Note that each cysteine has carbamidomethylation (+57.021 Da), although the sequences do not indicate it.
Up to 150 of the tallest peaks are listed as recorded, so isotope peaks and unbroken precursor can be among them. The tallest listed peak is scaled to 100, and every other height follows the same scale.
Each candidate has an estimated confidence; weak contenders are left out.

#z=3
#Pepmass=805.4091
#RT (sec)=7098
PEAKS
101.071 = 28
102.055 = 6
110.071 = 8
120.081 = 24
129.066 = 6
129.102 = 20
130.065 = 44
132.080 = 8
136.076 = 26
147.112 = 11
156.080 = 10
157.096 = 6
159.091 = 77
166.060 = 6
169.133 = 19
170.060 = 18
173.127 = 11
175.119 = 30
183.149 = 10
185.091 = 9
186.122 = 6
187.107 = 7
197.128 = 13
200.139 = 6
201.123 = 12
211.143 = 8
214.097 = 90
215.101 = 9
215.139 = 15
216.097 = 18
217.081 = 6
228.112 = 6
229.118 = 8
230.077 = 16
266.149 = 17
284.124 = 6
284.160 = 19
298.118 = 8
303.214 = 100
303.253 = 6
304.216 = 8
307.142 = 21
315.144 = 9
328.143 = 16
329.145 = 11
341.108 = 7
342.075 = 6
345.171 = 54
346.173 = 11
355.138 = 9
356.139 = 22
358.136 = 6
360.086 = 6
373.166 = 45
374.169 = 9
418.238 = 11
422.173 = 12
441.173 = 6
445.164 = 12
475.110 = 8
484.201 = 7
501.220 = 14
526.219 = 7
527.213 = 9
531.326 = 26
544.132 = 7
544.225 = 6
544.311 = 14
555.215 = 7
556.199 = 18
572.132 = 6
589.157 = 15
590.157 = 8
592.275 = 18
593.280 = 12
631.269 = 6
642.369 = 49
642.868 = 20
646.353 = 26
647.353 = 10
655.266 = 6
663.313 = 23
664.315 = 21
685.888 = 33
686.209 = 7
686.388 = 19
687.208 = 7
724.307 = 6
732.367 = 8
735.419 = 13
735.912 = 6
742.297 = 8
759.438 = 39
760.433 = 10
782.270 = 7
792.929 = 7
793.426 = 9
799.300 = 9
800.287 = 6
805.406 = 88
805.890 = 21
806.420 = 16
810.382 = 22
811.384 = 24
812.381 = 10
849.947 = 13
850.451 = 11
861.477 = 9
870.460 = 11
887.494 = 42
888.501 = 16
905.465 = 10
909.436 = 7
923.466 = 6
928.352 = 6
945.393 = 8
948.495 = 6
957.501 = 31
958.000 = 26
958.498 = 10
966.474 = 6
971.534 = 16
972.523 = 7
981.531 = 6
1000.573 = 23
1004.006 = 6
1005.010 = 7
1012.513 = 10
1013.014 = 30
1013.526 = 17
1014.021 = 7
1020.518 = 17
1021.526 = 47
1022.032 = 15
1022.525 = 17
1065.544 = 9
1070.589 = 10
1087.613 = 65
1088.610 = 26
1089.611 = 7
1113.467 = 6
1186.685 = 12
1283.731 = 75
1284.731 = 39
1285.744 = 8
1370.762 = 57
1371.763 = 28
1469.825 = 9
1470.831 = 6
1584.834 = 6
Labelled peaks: 175.12 y1, 303.21 y2, 418.24 y3, 531.33 y4, 646.35 y5, 759.44 y6, 887.49 y7, 1000.57 y8, 1087.61 y9, 544.31 y9^2, 1186.69 y10, 1283.73 y11, 642.37 y11^2, 1370.76 y12, 685.89 y12^2, 1469.83 y13, 735.42 y13^2, 1584.83 y14, 792.93 y14^2, 849.95 y15^2, 957.50 y17^2, 1021.53 y18^2, 373.17 b2, 501.22 b3, 945.39 b7, 870.46 y7-17, 1070.59 y9-17, 905.47 y16-17^2, 948.50 y17-18^2, 1012.51 y18-18^2, 1013.01 y18-17^2, 484.20 b3-17, 928.35 b7-17, 1113.47 b9-18, 345.17 a2, 805.41 prec^3, 157.10 int. SP-28, 169.13 int. PV-28, 173.13 int. SL-28, 185.09 int. SP, 187.11 int. VS, 197.13 int. PV, 201.12 int. SL, 215.10 int. DV, 216.10 int. QS, 229.12 int. LD, 230.08 int. ND, 266.15 int. VSP-18, 284.16 int. VSP, 315.14 int. WQ, 329.15 int. NDV, 358.14 int. QND, 445.16 int. SQND, 101.07 Imm-Q, 159.09 Imm-W, 304.22 y2 13C, 346.17 a2 13C, 374.17 b2 13C, 642.87 y11^2 13C, 647.35 y5 13C, 686.39 y12^2 13C, 793.43 y14^2 13C, 850.45 y15^2 13C, 888.50 y7 13C, 958.00 y17^2 13C, 958.50 y17^2 13C2, 1022.03 y18^2 13C, 1022.53 y18^2 13C2, 1088.61 y9 13C, 1089.61 y9 13C2, 1284.73 y11 13C, 1285.74 y11 13C2, 1371.76 y12 13C, 1470.83 y13 13C
Top candidate: WWQSQNDVSPVSLQLDLDKR (prob. 99%)
Error: +1.2 ppm; Cleavages seen: 17 of 19; Taxon: Mus musculus; Neutral mass: 2413.205 Da; Residues the ladder does not order: S4-Q5

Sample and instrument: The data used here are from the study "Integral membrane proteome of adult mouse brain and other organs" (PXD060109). The sample was sourced from Mus musculus. Sample conditions: genotype: wild type; material: lung; extract: integral membrane fraction (carbonate-extracted); time: adult. Digestion of the proteins employed trypsin.